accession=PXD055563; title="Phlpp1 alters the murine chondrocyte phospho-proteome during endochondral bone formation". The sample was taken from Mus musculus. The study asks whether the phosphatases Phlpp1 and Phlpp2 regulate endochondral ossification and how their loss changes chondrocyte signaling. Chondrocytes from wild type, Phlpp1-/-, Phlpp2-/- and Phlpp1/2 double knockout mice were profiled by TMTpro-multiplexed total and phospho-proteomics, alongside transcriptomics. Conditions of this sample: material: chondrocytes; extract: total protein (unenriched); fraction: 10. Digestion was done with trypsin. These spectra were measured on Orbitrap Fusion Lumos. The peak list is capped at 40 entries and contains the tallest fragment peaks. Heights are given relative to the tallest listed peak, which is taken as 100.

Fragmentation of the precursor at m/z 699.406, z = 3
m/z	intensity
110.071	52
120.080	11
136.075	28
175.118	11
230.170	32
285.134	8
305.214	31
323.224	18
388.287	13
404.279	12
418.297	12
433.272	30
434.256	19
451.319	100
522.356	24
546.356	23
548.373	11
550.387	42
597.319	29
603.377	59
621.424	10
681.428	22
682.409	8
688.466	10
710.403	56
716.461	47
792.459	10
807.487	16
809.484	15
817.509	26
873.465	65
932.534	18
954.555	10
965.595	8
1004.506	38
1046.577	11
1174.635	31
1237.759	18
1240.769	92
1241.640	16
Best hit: (tmtpro)-QLGLTDNQIQMVK(tmtpro) (near certain)
Formula: C79[13C]14H160N20[15N]4O27S | Monoisotopic mass: 2095.1957 Da | Matched intensity: 44% | Backbone bonds with an ion: 12 of 12 | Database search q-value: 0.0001 | Species: Mus musculus | Neutral mass: 2095.196 Da | Stretches of unproven order: none
Peak assignments:
110.071	52	?
120.080	11	?
136.075	28	?
175.118	11	?
230.170	32	?
285.134	8	?
305.214	31	cleaved tag
323.224	18	?
388.287	13	?
404.279	12	?
418.297	12	?
433.272	30	b1+
434.256	19	?
451.319	100	y1+
522.356	24	?
546.356	23	b2+
548.373	11	?
550.387	42	y2+
597.319	29	?
603.377	59	b3+
621.424	10	?
681.428	22	y3+
682.409	8	?
688.466	10	a4+
710.403	56	?
716.461	47	b4+
792.459	10	y4-NH3+
807.487	16	?
809.484	15	y4+
817.509	26	b5+
873.465	65	?
932.534	18	b6+
954.555	10	?
965.595	8	?
1004.506	38	?
1046.577	11	b7+
1174.635	31	b8+
1237.759	18	?
1240.769	92	?
1241.640	16	?
Likely also present: (tmtpro)-EYIYMHFGEVAK(tmtpro) (3+, m/z 699.05): y2+ = 522.36; b2+ = 597.32; y3+ = 621.42; b3+ = 710.40; y5+ = 807.49; b4+ = 873.47; y6+ = 954.56; b5+ = 1004.51